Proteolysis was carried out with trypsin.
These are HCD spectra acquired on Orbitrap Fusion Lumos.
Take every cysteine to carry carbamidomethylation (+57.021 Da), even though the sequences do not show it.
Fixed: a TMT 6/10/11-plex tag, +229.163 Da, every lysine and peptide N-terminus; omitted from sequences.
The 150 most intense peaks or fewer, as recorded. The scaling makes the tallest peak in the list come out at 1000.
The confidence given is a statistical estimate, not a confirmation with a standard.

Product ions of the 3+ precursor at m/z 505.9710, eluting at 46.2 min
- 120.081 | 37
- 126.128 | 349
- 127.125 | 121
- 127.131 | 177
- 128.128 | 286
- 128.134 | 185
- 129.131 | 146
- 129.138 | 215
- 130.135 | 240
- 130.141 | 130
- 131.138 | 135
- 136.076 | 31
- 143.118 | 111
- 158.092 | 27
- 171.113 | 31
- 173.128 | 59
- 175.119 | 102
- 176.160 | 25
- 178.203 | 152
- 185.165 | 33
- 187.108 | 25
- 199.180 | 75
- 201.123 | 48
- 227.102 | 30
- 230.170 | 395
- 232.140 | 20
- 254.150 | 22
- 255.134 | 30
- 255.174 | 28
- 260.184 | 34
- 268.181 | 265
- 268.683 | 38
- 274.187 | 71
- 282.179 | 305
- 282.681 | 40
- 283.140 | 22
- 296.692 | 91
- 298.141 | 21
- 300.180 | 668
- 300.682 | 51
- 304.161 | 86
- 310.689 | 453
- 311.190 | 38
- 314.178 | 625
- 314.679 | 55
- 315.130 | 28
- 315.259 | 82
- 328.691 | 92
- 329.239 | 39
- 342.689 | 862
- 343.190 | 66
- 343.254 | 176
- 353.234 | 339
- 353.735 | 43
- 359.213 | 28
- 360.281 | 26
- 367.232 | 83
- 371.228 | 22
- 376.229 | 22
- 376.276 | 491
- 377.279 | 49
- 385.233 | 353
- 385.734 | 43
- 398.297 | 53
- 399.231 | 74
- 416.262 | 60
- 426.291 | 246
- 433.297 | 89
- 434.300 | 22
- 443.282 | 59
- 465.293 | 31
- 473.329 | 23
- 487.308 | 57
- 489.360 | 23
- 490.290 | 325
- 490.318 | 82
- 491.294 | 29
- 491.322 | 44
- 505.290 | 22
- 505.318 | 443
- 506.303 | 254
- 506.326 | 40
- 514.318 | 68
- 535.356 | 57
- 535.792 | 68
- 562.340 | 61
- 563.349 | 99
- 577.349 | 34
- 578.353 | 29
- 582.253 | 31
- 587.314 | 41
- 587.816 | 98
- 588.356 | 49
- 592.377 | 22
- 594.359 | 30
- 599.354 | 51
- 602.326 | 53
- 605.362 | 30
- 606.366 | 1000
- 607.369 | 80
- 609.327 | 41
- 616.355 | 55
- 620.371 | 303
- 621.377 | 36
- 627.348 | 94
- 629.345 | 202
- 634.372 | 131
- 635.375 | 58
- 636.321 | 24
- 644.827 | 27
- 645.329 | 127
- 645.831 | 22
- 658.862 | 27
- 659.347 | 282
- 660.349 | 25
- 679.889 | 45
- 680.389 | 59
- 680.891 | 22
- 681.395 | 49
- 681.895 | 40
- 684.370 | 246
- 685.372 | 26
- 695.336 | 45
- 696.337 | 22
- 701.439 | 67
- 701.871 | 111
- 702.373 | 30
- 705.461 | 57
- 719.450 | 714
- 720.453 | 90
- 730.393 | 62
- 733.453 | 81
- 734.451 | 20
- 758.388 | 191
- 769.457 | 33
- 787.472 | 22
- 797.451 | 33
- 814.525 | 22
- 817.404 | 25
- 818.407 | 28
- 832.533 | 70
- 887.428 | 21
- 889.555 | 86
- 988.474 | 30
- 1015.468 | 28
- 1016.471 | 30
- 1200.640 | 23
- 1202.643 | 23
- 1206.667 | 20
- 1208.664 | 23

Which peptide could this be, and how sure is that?
LM(ox)HGILTEK
How sure: near certain

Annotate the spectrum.
y1	376.276
y3	606.366
y4	719.450
y5	832.533
y6	889.555
b1	343.254
b2	490.290
b3	627.348
b3^2	314.178
b4	684.370
b4^2	342.689
b5	797.451
b5^2	399.231
y2-H2O	487.308
y3-H2O	588.356
y4-H2O	701.439
y5-H2O	814.525
b2-CH4SO	426.291
b3-CH4SO	563.349
b4-CH4SO	620.371
b5-CH4SO	733.453
a1	315.259
a3	599.354
a5	769.457
int. GI-CO	143.118
int. GI	171.113
tag ion	230.170
tag reporter	126.128
tag reporter	127.125
tag reporter	127.131
tag reporter	128.128
tag reporter	128.134
tag reporter	129.131
tag reporter	129.138
tag reporter	130.135
tag reporter	130.141
tag reporter	131.138
b3^2+i	314.679
b4^2+i	343.190
y1+i	377.279
b2+i	491.294
y3+i	607.369
b4-CH4SO+i	621.377
b4+i	685.372
y4+i	720.453
b5-CH4SO+i	734.451

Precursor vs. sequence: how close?
The computed m/z is 505.9705; the error is therefore +1.0 ppm.

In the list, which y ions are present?
y1, y3, y4, y5 and y6.

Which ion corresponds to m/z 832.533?
For m/z 832.533, the assignment is y5: the last 5 residues (ILTEK), charge 1+.